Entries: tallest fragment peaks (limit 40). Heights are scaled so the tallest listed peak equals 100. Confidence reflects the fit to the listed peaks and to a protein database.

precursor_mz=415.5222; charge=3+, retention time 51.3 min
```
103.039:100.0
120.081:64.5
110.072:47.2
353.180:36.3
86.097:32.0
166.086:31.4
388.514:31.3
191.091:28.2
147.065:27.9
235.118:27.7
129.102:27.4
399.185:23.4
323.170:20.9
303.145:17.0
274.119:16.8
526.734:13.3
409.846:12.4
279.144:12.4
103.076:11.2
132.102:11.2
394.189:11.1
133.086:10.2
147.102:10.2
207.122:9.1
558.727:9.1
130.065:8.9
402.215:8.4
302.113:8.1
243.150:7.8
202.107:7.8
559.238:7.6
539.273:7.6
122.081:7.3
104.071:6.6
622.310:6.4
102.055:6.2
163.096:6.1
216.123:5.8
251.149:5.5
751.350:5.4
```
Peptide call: KDWEM(ox)HVHF - high, 98%
Chemical formula: C57H77N15O15S | Calculated monoisotopic mass: 1243.5444 Da | Precursor error: +0.3 ppm | Share of listed intensity explained: 32% | Bonds covered: 5 of 8 | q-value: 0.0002 | Protein match: Vesicular integral-membrane protein VIP36 (LMAN2, Q12907) | Location: 110-118 | Residues whose order the peaks leave open: D2-M5
Fragment matches: 102.06 Imm-E | 110.07 Imm-H | 120.08 Imm-F | 166.09 y1 | 303.15 y2 | 394.19 p-CH4SO+++ | 402.22 y3 | 409.85 p-NH3+++ | 526.73 y8-CH4SO++ | 539.27 y4 | 558.73 y8++ | 622.31 y5-CH4SO | 751.35 y6-CH4SO

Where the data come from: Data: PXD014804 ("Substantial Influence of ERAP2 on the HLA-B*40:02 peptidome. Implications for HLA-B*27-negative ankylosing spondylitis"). The analysed material came from Homo sapiens. Conditions of this sample: strain: HMy2.C1R transfected with HLA-B*40:02; material: B lymphoblastoid cells; extract: HLA class I-bound peptides (W6/32 immunoaffinity, acid elution). Protease digestion: not performed. Recorded with HCD fragmentation (instrument: Q Exactive).